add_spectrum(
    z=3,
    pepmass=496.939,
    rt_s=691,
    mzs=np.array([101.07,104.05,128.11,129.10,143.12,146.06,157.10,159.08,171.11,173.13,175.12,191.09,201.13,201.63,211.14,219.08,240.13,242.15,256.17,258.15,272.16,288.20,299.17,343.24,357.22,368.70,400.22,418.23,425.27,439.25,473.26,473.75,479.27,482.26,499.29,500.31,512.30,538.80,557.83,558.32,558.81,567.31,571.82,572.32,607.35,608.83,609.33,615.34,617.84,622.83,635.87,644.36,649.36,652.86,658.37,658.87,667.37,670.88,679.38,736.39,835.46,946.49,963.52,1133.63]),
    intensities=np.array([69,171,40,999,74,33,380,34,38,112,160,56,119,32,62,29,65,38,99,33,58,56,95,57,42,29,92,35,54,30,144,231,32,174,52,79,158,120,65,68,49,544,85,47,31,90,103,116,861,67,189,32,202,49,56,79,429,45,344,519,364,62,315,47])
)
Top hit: MSGVDLQGREIRK (90%)
Modifications: none; Calculated monoisotopic mass: 1487.7878 Da; Bonds covered: 5 of 12; Protein match: Potassium-transporting ATPase ATP-binding subunit (kdpB, A0A8S0WQ34); Taxon: Acididesulfobacillus acetoxydans
Identified fragments: 101.07 Q immonium; 104.05 M immonium; 129.10 y1-H2O; 191.09 a2; 219.08 b2; 500.31 y8++; 557.83 y9++; 607.35 y10++; 635.87 y11++; 670.88 y12-NH3++; 679.38 y12++
Further peaks fit a co-eluting peptide: GVVTGIQVSHSHIR, charge 3, m/z 497.28; its peaks: 157.10 b2; 175.12 y1; 256.17 b3; 288.20 y2; 357.22 b4; 425.27 y3; 512.30 y4; 649.36 y5; 736.39 y6; 835.46 y7; 963.52 y8; 1133.63 y10

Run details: The sample analysed here came from Acididesulfobacillus acetoxydans. Conditions of this sample: strain: DSM 29876; material: cells; medium: anoxic basal medium with glycerol and yeast extract; time: mid-exponential phase; treatment: sulfate as electron acceptor (20 mM sulfate). Digested with trypsin. Spectra from Orbitrap Exploris 480, fragmentation method HCD.